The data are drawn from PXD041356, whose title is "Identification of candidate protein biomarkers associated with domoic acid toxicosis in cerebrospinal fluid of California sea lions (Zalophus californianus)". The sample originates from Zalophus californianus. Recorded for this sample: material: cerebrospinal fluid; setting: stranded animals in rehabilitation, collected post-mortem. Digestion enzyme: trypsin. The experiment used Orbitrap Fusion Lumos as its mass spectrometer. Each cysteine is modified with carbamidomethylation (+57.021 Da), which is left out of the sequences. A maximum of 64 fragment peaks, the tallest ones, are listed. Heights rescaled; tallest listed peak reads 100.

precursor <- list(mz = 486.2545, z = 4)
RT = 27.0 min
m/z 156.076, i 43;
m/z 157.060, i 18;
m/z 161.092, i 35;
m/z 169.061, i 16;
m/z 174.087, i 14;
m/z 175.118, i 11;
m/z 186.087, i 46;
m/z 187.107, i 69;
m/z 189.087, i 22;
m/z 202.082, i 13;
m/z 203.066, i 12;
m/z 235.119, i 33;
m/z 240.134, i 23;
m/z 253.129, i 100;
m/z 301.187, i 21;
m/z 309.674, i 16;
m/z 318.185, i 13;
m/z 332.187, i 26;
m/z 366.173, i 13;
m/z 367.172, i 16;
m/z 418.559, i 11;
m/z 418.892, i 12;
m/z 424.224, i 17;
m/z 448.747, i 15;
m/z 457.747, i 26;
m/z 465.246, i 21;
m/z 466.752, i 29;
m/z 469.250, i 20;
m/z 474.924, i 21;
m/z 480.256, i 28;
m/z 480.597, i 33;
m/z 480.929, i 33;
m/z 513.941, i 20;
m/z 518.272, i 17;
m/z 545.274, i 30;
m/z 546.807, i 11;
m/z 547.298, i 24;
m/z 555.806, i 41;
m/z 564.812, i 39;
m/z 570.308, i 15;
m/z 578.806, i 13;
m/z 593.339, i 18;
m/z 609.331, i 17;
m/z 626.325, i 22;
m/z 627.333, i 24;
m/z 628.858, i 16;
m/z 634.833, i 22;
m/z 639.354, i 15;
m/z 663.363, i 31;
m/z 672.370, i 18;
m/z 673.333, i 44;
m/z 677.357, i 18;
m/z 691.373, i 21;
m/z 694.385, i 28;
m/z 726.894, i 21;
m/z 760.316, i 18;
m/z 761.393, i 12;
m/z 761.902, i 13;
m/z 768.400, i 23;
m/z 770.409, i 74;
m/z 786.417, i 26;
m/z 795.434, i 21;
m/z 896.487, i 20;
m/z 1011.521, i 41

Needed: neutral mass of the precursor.
Neutral mass: 1940.989 Da; formula: (m/z − 1.00728) × 4.

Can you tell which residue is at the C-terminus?
K (lysine).

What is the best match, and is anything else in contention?
TSDVSAIEKN(+0.98)KEGLHNAK (prob. 0.98)

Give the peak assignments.
ion	m/z
y3	332.19
y4	469.25
y6	639.35
y7	768.40
y8	896.49
y8 2+	448.75
y9	1011.52
y10 2+	570.31
y11 2+	634.83
y12 2+	691.37
y13 2+	726.89
y14 2+	770.41
y14 3+	513.94
b2	189.09
y11-NH3 2+	626.33
y14-H2O 2+	761.39
y14-NH3 2+	761.90
a2	161.09

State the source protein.
hexokinase (HK1, A0A6J2DCL2), residues 354 to 371.

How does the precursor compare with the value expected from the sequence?
Using the theoretical m/z of 486.2524, one obtains an error of +4.4 ppm.

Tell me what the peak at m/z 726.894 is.
Peak m/z 726.894 -> y13 2+: the last 13 residues (AIEKNKEGLHNAK), charge 2+.